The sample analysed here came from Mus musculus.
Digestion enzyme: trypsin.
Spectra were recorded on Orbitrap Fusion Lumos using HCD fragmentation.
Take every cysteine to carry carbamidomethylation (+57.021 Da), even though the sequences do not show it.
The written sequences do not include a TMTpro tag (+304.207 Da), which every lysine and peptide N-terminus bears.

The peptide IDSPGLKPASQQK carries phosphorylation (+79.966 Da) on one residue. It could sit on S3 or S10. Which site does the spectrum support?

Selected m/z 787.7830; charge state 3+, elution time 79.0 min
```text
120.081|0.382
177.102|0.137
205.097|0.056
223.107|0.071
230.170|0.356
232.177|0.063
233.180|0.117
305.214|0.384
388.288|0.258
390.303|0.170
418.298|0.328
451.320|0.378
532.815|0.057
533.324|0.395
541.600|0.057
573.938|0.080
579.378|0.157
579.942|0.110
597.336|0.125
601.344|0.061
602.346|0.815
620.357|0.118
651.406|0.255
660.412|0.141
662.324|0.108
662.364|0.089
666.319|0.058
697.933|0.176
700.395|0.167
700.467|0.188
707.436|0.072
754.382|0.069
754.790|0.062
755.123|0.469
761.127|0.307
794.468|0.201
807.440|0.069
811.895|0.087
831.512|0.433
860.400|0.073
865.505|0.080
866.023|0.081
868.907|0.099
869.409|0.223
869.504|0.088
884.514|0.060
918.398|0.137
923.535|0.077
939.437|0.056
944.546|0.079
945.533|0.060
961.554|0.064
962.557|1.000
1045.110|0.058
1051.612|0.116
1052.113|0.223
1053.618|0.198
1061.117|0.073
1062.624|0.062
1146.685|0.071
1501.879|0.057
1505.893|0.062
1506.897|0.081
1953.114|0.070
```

y7++ at 697.933, y10++ at 831.512 and y6+ at 962.557 can be matched with the modification on S3, but not with it on S10. The modified residue is S3: IDS[Phospho]PGLKPASQQK.

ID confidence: 99%
Fragment annotation: 962.557 y6+, 602.346 b3-H3PO4+, 755.123 precursor-H3PO4+++, 831.512 y10++, 533.324 b2+, 305.214 cleaved tag, 451.320 y1+, 418.298 b1+, 651.406 b7-H3PO4++, 794.468 y4+, 700.467 internal-PGLK, 697.933 y7++, 390.303 a1+, 700.395 b7++, 579.378 y2+, 869.504 b6-H3PO4+, 866.023 y11-H3PO4++, 865.505 y5+, 944.546 y6-H2O+, 923.535 y12-H3PO4++, 707.436 y3+, 945.533 y6-NH3+